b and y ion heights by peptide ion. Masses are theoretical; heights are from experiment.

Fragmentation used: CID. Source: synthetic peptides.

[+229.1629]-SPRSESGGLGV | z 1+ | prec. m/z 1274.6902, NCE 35
1) (570.356 30) "b3"
2) (618.309 2) "y7"
3) (657.388 15) "b4"
4) (705.341 3) "y8"
5) (786.431 82) "b5"
6) (861.442 12) "y9"
7) (873.463 9) "b6"
8) (930.484 17) "b7"
9) (958.495 100) "y10"
10) (987.506 18) "b8"
11) (1100.590 26) "b9"
12) (1157.611 69) "b10"

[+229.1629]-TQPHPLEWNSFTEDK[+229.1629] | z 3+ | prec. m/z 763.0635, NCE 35
1) (331.218 4) "b1"
2) (347.198 1) "b4++"
3) (376.276 36) "y1"
4) (459.276 28) "b2"
5) (491.303 27) "y2"
6) (535.272 2) "y7++"
7) (556.329 3) "b3"
8) (609.827 23) "b8++"
9) (620.345 36) "y3"
10) (628.311 3) "y8++"
11) (666.849 30) "b9++"
12) (692.833 7) "y9++"
13) (693.388 100) "b4"
14) (710.365 45) "b10++"
15) (721.393 61) "y4"
16) (749.375 5) "y10++"
17) (783.899 16) "b11++"
18) (790.441 11) "b5"
19) (797.901 30) "y11++"
20) (834.423 24) "b12++"
21) (866.431 2) "y12++"
22) (868.461 34) "y5"
23) (898.944 25) "b13++"
24) (903.525 7) "b6"
25) (914.957 5) "y13++"
26) (955.493 39) "y6"
27) (956.457 48) "b14++"
28) (1032.568 9) "b7"
29) (1069.536 26) "y7"
30) (1218.647 3) "b8"
31) (1255.616 16) "y8"
32) (1384.658 9) "y9"
33) (1594.795 2) "y11"

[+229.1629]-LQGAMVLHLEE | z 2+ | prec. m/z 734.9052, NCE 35
1) (343.254 1) "b1"
2) (390.187 2) "y3"
3) (471.313 5) "b2"
4) (527.246 19) "y4"
5) (528.334 5) "b3"
6) (540.315 80) "b8++"
7) (596.857 70) "b9++"
8) (599.371 10) "b4"
9) (640.330 9) "y5"
10) (661.379 100) "b10++"
11) (829.480 30) "b6"
12) (870.439 1) "y7"
13) (941.476 3) "y8"
14) (942.564 70) "b7"
15) (998.498 1) "y9"
16) (1079.623 7) "b8"

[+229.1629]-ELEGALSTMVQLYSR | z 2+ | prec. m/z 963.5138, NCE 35
1) (359.213 44) "b1"
2) (425.214 9) "y3"
3) (472.297 24) "b2"
4) (499.260 7) "y8++"
5) (538.298 7) "y4"
6) (601.339 48) "b3"
7) (634.837 9) "y11++"
8) (658.361 31) "b4"
9) (663.348 7) "y12++"
10) (666.357 13) "y5"
11) (727.869 7) "y13++"
12) (729.398 61) "b5"
13) (765.425 26) "y6"
14) (784.411 6) "y14++"
15) (842.482 83) "b6"
16) (896.466 48) "y7"
17) (929.514 31) "b7"
18) (997.514 19) "y8"
19) (1030.562 11) "b8"
20) (1084.546 56) "y9"
21) (1161.602 19) "b9"
22) (1197.630 44) "y10"
23) (1260.671 22) "b10"
24) (1268.667 26) "y11"
25) (1325.688 100) "y12"
26) (1388.729 17) "b11"
27) (1454.731 48) "y13"
28) (1501.813 7) "b12"
29) (1567.815 41) "y14"
30) (1664.877 4) "b13"
31) (1751.909 15) "b14"

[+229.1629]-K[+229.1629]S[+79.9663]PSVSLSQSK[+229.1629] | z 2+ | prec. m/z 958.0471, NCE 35
1) (376.276 13) "y1"
2) (463.308 8) "y2"
3) (489.295 10) "y7++"
4) (581.337 1) "y9++"
5) (587.428 19) "b1"
6) (591.366 8) "y3"
7) (664.837 1) "y10++"
8) (678.398 14) "y4"
9) (726.897 3) "b9++"
10) (754.426 1) "b2"
11) (770.413 60) "b10++"
12) (791.482 10) "y5"
13) (851.479 2) "b3"
14) (878.514 47) "y6"
15) (977.583 9) "y7"
16) (1037.580 8) "b5"
17) (1064.615 2) "y8"
18) (1161.668 100) "y9"
19) (1237.696 2) "b7"
20) (1328.666 3) "y10"
21) (1452.786 1) "b9"

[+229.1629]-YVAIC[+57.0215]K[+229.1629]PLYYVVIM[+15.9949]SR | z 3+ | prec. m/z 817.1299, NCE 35
1) (597.359 100) "b6++"
2) (702.428 60) "b8++"
3) (783.960 60) "b9++"
4) (865.491 40) "b10++"
5) (887.483 20) "y12++"
6) (915.025 60) "b11++"
7) (964.560 40) "b12++"
8) (979.544 20) "y14++"
9) (1029.078 20) "y15++"
10) (1256.671 20) "y10"

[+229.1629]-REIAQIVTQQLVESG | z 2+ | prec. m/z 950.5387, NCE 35
1) (386.271 2) "b1"
2) (515.314 3) "b2"
3) (520.327 4) "b7++"
4) (570.851 5) "b8++"
5) (628.398 5) "b3"
6) (632.325 2) "y6"
7) (634.880 11) "b9++"
8) (699.435 100) "b4"
9) (755.451 88) "b11++"
10) (760.384 3) "y7"
11) (804.985 66) "b12++"
12) (827.494 11) "b5"
13) (861.431 6) "y8"
14) (869.507 80) "b13++"
15) (913.023 22) "b14++"
16) (940.578 6) "b6"
17) (1039.646 24) "b7"
18) (1140.694 7) "b8"
19) (1268.752 9) "b9"
20) (1396.811 6) "b10"
21) (1509.895 4) "b11"
22) (1608.964 2) "b12"